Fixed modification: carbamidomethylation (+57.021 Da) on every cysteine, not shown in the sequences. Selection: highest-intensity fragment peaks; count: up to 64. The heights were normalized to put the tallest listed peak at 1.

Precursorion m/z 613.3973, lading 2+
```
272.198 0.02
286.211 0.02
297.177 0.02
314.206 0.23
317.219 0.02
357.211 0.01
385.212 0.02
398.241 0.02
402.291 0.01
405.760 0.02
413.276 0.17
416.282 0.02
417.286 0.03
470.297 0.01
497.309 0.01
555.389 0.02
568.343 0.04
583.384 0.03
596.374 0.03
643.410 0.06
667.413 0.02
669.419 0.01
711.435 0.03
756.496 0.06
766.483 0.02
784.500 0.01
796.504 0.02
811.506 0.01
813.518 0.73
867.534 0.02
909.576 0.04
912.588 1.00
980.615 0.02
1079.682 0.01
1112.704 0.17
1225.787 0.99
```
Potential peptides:
1. LK[Lactyl]VGLQVVAVK - 90%
Modifications: lactylation on K2
Chemical formula: C57H104N14O15
Theoretical neutral mass: 1224.7806 Da
Precursor mass error: -0.4 ppm
Explained intensity: 93%
Backbone bonds with an ion: 10 of 10
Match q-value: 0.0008
From protein: 60 kDa heat shock protein, mitochondrial (Hspd1, P63038)
Location: 291-301
Organism: Mus musculus
Measured neutral mass: 1224.780 Da
Explained peaks: 912.588 -> y9; 1225.787 -> parent; 813.518 -> y8; 314.206 -> b2; 1112.704 -> y10; 413.276 -> b3; 756.496 -> y7; 643.410 -> y6; 909.576 -> b8; 583.384 -> b5; 711.435 -> b6; 317.219 -> y3; 980.615 -> b9; 405.760 -> b7++; 416.282 -> y4; 398.241 -> int(VGLQ); 286.211 -> a2; 555.389 -> a5; 297.177 -> b2-NH3; 357.211 -> int(K[Lactyl]VG); 470.297 -> b4; 1079.682 -> b10

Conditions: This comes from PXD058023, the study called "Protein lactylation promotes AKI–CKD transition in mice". This sample is of Mus musculus origin. The digestion used trypsin. Which instrument? timsTOF Pro. Charge deconvolution was applied to those fragments whose charge was readable.